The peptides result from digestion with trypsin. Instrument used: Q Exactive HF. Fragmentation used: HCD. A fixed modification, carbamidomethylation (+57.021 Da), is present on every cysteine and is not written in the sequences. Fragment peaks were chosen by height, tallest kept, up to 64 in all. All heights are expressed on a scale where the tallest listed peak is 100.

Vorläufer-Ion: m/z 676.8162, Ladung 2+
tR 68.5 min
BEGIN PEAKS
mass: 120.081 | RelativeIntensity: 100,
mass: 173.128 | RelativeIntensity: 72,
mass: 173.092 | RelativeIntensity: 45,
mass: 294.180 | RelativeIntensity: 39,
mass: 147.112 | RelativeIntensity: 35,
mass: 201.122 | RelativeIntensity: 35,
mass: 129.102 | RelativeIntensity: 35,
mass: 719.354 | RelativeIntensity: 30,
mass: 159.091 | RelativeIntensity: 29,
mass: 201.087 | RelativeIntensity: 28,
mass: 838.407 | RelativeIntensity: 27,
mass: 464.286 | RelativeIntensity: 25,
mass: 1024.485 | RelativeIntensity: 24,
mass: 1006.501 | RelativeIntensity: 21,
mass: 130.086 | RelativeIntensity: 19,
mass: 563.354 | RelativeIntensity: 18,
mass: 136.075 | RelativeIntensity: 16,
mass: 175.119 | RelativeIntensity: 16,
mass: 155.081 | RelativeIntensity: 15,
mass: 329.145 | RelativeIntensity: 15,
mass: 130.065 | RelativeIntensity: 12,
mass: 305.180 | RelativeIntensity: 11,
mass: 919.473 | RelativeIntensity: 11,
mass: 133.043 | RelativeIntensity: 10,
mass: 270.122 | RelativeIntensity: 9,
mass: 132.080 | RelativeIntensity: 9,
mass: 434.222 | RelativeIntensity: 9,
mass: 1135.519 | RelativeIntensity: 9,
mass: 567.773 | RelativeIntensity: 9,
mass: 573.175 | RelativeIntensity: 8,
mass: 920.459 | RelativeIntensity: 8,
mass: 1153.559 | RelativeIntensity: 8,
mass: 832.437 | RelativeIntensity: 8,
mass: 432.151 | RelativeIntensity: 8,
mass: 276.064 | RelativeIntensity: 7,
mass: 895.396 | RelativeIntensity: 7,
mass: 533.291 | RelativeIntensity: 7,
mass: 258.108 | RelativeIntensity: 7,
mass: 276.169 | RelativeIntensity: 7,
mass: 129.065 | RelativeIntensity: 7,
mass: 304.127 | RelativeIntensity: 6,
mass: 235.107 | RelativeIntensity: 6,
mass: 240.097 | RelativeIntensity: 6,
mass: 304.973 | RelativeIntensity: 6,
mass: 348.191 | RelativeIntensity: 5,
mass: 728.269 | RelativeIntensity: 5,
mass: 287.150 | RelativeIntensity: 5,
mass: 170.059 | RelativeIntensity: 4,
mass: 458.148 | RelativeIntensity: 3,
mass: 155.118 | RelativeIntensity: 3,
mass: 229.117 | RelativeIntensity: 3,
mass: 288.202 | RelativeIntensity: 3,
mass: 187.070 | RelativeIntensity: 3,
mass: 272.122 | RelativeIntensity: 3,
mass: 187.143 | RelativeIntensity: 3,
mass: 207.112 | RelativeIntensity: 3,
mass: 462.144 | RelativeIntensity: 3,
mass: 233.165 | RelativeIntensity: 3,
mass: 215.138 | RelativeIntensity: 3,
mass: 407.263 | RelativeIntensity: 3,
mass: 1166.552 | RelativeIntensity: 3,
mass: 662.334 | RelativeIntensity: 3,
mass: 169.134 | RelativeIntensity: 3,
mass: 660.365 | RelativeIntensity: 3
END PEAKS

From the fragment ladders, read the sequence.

The precursor m/z of 676.8162 at charge 2+ translates to a neutral mass of 1351.618 Da.

Here is the y series, read from the C-terminus and starting from water plus a proton (19.018):
y1 147.112: +128.094 = K
y2 294.180: +147.068 = F
y3 407.263: +113.083 = L/I
y4 464.286: +57.023 = G
y5 563.354: +99.068 = V
y7 838.407: +275.053 = a gap that fits C(+57.02) + D (order open)
y8 1024.485: +186.078 = W
From the last y ion to the intact peptide (MH+): 328.14 = residues left unassigned

Reading from the N-terminal end, the b series starts at a proton (1.007):
b2 201.087: +200.080 = a gap that fits A + E (order open)
b3 329.145: +128.058 = Q

Combined: <gap 200.080>QW<gap 275.053>VGLFK. These steps give only the mass of each gap. Mass does not tell L from I, so L stands for either.

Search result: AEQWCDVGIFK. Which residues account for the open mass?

Gap 200.080 -> AE (200.080)
Gap 275.053 -> C[Carbamidomethyl]D (275.058)
Whole peptide: calculated 1351.623 Da, measured 1351.618.

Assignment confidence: very high
Fragment annotation:
* 120.08 = F immonium
* 129.10 = y1-H2O
* 130.09 = y1-NH3
* 133.04 = C(cam) immonium
* 147.11 = y1
* 159.09 = W immonium
* 173.09 = a2
* 201.09 = b2
* 240.10 = int. EQ-H2O
* 258.11 = int. EQ
* 272.12 = int. DVG
* 276.06 = int. CD
* 276.17 = y2-H2O
* 294.18 = y2
* 329.15 = b3
* 407.26 = y3
* 432.15 = int. CDVG
* 462.14 = int. WCD
* 464.29 = y4
* 563.35 = y5
* 567.77 = y9-H2O^2
* 660.37 = y6-H2O
* 838.41 = y7
* 1024.49 = y8
* 1135.52 = y9-NH3